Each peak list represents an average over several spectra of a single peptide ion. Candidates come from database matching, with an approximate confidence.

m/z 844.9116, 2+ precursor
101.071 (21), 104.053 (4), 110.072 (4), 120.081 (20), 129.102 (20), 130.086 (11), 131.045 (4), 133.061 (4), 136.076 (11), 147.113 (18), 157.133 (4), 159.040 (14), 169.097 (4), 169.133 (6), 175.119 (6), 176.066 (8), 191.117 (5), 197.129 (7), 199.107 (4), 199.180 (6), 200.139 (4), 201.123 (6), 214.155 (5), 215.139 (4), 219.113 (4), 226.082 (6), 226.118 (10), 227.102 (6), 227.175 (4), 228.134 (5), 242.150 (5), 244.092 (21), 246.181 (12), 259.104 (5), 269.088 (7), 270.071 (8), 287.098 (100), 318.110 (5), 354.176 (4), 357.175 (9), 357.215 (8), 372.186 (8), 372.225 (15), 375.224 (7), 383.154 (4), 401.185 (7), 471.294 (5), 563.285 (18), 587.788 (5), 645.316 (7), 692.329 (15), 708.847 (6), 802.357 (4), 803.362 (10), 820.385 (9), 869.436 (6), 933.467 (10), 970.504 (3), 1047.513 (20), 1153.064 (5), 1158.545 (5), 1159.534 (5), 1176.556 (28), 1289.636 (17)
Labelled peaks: 147.113: y1 | 246.181: y2 | 375.224: y3 | 563.285: y5 | 692.329: y6 | 820.385: y7 | 933.467: y8 | 1047.513: y9 | 1176.556: y10 | 1289.636: y11 | 159.040: b1 | 287.098: b2 | 869.436: b7 | 129.102: y1-H2O | 130.086: y1-NH3 | 357.215: y3-H2O | 803.362: y7-NH3 | 1158.545: y10-H2O | 1159.534: y10-NH3 | 269.088: b2-H2O | 270.071: b2-NH3 | 383.154: b3-NH3 | 131.045: a1 | 259.104: a2 | 372.186: a3 | 199.180: internal-LL-CO | 200.139: internal-NL-CO | 214.155: internal-QL-CO | 226.082: internal-EN-H2O | 227.175: internal-LL | 228.134: internal-NL | 242.150: internal-QL | 244.092: internal-EN | 318.110: internal-EGM | 357.175: internal-LEN | 101.071: imm Q | 104.053: imm M
Proposed peptides:
1. [Carbamyl]-DQLLENLQEGMEVK, near certain, 99%
PTMs: carbamylation on the N-terminus; Molecular formula: C70H117N19O27S; Monoisotopic mass: 1687.8087 Da; Explained intensity: 73%; From protein: Small ribosomal subunit protein bS1 (rpsA, P0AG67); Location: 183-196; Species: Escherichia coli; Order not fixed by the main ion series: G10-M11

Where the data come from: Sample: Escherichia coli. The peptide ions were fragmented by HCD.